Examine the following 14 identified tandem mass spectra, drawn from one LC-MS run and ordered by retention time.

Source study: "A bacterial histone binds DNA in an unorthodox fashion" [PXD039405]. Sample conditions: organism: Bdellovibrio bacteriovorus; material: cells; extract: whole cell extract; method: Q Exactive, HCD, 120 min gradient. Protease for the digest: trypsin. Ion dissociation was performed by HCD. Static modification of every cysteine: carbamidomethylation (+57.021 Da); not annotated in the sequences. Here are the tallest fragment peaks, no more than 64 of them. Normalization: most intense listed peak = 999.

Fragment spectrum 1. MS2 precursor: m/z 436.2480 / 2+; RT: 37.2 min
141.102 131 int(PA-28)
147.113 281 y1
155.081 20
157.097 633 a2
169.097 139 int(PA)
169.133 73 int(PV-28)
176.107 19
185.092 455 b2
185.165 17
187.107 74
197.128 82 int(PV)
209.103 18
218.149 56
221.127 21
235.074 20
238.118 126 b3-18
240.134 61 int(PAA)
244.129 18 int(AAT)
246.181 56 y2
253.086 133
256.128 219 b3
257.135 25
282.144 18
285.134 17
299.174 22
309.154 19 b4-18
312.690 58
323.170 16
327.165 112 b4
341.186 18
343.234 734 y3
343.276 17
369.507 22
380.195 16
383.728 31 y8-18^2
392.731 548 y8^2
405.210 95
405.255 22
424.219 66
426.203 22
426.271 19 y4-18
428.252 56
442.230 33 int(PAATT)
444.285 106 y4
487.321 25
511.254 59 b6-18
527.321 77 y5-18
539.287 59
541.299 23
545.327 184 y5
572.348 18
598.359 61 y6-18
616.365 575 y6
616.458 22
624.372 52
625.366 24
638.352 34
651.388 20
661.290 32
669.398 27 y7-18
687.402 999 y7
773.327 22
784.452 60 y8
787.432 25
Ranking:
- SPAATTPVK (prob. 0.99)
Cleavages seen: 8 of 8
Measured neutral mass: 870.481 Da

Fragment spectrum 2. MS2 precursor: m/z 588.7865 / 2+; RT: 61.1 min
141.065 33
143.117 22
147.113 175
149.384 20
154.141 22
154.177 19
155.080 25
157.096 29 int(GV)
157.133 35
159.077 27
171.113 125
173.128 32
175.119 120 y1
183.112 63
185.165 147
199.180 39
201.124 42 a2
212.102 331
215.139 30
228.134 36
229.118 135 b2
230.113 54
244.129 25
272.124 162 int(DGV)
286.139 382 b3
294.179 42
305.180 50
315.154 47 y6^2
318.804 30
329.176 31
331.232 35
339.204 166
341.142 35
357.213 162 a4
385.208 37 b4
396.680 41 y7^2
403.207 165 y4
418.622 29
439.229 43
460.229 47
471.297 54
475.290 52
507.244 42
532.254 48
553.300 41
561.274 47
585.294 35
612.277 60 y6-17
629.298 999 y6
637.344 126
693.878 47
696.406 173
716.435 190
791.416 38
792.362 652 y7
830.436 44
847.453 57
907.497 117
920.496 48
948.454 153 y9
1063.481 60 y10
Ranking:
- LDGVYPEGGNR (prob. 0.99)
Cleavages seen: 7 of 10
Measured neutral mass: 1175.558 Da

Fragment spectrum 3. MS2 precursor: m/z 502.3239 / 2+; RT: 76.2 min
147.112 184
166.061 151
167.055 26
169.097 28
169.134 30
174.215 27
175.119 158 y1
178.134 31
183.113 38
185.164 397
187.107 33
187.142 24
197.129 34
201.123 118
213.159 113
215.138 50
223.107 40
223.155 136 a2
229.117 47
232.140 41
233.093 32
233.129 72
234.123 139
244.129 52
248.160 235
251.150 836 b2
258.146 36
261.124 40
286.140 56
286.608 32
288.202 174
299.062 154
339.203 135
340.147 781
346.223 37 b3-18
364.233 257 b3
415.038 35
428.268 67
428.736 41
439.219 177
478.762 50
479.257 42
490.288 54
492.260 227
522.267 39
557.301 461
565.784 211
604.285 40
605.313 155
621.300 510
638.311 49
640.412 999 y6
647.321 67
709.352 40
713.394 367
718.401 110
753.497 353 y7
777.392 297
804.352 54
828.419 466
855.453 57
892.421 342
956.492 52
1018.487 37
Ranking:
- LHIPVVVAR (prob. 0.85)
Cleavages seen: 3 of 8
Measured neutral mass: 1002.633 Da
Likely co-fragmented peptide: VLYSSTHLDLETK, 3+, precursor 502.60. Ions: 147.112 = y1, 213.159 = b2, 248.160 = y2, 490.288 = y4, 605.313 = y5, 718.401 = y6, 855.453 = y7

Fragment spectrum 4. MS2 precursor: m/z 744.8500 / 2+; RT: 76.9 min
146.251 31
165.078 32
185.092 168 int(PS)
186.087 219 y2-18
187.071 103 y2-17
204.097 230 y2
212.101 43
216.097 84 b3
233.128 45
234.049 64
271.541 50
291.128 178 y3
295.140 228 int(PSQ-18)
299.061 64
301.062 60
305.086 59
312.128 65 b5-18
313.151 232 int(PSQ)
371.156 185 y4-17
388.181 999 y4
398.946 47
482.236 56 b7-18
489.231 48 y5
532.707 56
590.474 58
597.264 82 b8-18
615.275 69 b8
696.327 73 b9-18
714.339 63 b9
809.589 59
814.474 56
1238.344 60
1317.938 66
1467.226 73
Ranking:
- SAGGGLGDVGQTTPSQG (prob. 0.90)
Cleavages seen: 7 of 16
Measured neutral mass: 1487.685 Da

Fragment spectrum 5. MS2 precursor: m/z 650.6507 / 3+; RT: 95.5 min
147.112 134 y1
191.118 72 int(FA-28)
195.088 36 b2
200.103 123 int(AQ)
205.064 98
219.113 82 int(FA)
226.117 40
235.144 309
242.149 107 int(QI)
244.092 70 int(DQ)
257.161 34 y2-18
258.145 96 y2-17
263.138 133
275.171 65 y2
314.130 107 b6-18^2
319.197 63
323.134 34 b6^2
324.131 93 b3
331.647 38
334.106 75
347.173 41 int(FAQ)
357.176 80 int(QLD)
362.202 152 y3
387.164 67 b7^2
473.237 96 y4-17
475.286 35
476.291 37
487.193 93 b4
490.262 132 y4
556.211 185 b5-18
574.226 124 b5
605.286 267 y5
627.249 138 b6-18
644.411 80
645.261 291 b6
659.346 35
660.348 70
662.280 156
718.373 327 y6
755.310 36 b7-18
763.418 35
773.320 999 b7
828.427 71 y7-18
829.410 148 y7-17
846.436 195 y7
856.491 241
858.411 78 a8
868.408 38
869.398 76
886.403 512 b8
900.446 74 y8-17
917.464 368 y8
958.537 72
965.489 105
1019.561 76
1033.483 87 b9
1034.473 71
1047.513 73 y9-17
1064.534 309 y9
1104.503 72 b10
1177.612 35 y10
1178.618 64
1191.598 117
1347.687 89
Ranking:
- HGEYSAQIFAQLDQSQK (prob. 0.99)
Cleavages seen: 15 of 16
Measured neutral mass: 1948.930 Da

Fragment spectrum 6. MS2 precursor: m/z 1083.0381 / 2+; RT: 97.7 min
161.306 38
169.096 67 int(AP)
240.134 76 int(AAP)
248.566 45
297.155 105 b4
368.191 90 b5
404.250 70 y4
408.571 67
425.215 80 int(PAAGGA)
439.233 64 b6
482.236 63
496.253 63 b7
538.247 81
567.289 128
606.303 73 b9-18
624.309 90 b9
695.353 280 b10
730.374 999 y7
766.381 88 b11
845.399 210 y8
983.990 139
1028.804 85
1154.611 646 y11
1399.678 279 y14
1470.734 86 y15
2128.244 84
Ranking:
- GAAPAAGGAAAGGMPLVDPNDSVAK (prob. 0.90)
Cleavages seen: 11 of 24
Measured neutral mass: 2164.062 Da

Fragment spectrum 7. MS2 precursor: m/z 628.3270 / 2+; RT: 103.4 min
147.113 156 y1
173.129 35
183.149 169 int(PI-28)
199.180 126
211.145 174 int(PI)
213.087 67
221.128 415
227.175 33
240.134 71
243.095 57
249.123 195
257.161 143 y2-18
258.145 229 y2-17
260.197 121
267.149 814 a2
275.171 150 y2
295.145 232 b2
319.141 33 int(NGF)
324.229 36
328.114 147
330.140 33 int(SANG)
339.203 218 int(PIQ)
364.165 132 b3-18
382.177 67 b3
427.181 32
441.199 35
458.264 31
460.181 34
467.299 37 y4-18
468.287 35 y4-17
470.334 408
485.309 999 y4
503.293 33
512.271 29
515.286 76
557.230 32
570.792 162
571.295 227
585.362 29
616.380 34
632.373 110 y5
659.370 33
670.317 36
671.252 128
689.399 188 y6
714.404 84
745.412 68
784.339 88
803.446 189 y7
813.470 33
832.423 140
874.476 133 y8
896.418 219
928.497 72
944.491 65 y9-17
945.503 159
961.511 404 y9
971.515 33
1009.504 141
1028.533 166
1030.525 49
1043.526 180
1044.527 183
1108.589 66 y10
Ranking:
- FFSANGFPIQK (prob. 0.99)
Cleavages seen: 9 of 10
Measured neutral mass: 1254.639 Da

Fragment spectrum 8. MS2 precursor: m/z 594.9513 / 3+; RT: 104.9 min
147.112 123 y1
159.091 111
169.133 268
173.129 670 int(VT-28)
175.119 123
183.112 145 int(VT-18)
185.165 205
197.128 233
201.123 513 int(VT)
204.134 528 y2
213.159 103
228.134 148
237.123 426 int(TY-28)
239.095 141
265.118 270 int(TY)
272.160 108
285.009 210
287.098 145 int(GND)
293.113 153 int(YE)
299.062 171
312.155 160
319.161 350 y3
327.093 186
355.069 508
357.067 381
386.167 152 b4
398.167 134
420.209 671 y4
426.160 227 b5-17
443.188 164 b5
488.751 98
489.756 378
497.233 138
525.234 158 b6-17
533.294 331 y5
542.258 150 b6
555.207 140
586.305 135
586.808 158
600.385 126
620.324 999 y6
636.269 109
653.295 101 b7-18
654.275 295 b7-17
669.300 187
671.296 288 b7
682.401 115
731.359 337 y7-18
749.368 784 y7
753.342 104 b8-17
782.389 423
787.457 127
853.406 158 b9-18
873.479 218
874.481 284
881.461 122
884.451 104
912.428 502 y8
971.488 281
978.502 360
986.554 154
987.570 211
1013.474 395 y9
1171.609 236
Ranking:
- VGNDGVEVTYESLTDGK (prob. 0.99)
Cleavages seen: 13 of 16
Measured neutral mass: 1781.832 Da
Likely co-fragmented peptide: VQTGLISISSDHISLGR, 3+, precursor 595.00. Ions: 175.119 = y1, 228.134 = b2, 682.401 = y6, 971.488 = y9, 986.554 = b10, 1171.609 = y11

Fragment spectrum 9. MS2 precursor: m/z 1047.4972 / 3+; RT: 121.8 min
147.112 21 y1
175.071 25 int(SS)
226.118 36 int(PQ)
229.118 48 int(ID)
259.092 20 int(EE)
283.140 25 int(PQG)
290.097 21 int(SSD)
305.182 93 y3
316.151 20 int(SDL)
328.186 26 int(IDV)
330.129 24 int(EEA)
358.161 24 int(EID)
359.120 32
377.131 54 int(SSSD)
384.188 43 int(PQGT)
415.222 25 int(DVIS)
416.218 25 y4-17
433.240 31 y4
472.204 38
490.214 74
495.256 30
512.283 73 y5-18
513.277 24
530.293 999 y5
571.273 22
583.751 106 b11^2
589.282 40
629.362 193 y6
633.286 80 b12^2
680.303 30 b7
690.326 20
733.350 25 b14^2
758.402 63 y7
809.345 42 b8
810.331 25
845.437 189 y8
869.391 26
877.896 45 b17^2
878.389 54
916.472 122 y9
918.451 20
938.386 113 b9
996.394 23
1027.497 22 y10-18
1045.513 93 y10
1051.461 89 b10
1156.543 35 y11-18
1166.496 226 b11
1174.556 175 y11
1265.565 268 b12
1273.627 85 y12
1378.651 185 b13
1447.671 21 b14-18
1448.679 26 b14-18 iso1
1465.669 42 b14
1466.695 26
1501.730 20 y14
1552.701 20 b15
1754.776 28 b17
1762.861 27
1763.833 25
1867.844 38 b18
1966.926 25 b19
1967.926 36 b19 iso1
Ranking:
- GIAHGDEEEIDVISSSDLVEEASEVPQGTK (prob. 0.99)
Cleavages seen: 22 of 29
Measured neutral mass: 3139.470 Da

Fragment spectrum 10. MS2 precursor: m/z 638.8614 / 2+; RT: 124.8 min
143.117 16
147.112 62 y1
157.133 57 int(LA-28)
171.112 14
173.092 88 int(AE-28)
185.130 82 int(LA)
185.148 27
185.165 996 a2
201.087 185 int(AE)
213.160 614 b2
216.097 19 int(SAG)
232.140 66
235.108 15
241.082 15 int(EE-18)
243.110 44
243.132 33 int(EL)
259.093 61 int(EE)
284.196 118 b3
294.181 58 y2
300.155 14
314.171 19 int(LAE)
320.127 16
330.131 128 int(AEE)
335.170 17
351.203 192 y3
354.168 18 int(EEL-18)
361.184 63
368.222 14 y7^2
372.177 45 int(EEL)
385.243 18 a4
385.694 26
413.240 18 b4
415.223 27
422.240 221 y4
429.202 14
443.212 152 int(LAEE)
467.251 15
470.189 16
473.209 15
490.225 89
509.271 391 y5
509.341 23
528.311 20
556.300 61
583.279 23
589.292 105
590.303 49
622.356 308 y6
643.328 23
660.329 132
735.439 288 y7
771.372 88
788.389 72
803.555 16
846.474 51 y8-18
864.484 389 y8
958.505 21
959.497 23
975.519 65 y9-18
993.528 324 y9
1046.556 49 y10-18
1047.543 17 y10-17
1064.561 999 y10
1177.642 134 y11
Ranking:
- VLAEELLSAGFK (prob. 0.99)
Cleavages seen: 11 of 11
Measured neutral mass: 1275.708 Da

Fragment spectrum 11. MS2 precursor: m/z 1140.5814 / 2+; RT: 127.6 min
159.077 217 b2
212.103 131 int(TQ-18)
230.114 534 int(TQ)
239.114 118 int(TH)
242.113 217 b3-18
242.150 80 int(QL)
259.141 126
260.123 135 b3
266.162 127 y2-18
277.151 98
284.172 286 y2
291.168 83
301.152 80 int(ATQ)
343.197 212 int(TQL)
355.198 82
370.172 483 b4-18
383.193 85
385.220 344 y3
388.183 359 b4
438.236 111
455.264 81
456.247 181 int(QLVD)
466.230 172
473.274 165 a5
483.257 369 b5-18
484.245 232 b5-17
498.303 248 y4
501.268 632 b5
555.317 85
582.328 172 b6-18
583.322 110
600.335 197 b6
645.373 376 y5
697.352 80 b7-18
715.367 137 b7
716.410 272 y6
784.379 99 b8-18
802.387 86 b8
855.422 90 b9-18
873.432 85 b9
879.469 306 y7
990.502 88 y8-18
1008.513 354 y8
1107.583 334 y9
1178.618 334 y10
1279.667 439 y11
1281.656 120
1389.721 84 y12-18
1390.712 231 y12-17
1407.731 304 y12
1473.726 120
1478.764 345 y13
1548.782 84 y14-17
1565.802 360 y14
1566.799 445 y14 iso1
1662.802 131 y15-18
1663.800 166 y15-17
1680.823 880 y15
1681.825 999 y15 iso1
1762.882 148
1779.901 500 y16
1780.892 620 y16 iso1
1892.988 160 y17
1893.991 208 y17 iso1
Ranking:
- SATQLVDSAQTAVEYAFLTHK (prob. 0.99)
Cleavages seen: 18 of 20
Measured neutral mass: 2279.148 Da

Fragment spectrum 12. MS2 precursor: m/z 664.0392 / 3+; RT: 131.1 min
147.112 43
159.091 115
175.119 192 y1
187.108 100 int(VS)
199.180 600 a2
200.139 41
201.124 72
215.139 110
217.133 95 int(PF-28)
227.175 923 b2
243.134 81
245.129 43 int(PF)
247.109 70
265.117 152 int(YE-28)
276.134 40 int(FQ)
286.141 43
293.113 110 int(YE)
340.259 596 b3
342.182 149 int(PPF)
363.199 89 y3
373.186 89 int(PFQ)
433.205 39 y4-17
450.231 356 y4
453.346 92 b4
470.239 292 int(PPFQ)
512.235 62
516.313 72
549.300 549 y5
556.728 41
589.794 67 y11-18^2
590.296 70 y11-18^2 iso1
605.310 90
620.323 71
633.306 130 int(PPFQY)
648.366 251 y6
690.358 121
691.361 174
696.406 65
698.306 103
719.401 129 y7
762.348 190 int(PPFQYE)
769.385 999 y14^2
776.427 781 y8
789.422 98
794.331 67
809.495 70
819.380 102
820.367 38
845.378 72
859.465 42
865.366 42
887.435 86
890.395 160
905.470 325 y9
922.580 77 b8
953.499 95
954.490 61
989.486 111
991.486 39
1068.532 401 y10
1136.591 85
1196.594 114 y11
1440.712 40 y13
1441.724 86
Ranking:
- LIIIPPFQYEGAVVSSTR (prob. 0.99)
Cleavages seen: 14 of 17
Measured neutral mass: 1989.096 Da

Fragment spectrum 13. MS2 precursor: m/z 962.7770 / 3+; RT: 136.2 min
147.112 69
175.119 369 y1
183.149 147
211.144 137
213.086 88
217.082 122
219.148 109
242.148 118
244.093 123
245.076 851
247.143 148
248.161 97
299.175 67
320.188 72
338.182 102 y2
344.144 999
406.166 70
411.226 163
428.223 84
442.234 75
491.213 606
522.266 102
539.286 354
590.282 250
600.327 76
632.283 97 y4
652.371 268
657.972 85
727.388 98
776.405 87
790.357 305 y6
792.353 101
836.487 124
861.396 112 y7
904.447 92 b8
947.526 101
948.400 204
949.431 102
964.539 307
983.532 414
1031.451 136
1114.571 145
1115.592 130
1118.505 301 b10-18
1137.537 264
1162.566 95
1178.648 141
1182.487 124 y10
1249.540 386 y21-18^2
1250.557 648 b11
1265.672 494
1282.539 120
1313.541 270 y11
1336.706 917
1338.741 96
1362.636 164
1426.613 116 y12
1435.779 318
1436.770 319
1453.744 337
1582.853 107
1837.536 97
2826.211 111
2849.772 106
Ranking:
- IGISQEFETMNPLIMSM[Oxidation]SASAYMYR (prob. 0.90)
Cleavages seen: 10 of 24
Measured neutral mass: 2885.309 Da
Likely co-fragmented peptide: DEVFVASDVQALIQYTK, 2+, precursor 963.50. Ions: 147.112 = y1, 245.076 = b2, 248.161 = y2, 344.144 = b3, 411.226 = y3, 491.213 = b4, 590.282 = b5, 836.487 = y7, 964.539 = y8, 1265.672 = y11, 1336.706 = y12, 1435.779 = y13, 1582.853 = y14

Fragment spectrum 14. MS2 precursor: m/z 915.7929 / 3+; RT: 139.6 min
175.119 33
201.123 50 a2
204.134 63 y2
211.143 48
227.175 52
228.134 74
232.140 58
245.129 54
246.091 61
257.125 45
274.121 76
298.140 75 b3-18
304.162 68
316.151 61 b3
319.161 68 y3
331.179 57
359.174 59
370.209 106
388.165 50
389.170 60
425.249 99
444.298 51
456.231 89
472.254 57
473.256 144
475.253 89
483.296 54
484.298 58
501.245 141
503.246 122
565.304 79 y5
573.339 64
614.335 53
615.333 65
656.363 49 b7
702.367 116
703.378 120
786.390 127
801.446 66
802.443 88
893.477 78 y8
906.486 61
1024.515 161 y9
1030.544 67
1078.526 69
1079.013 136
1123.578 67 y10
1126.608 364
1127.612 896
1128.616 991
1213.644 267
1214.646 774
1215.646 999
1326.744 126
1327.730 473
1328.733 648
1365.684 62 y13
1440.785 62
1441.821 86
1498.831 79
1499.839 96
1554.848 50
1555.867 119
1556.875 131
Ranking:
- IDSIVGAPFVMSYGGQVMSLQFVDGK (prob. 0.90)
Cleavages seen: 9 of 25
Measured neutral mass: 2744.357 Da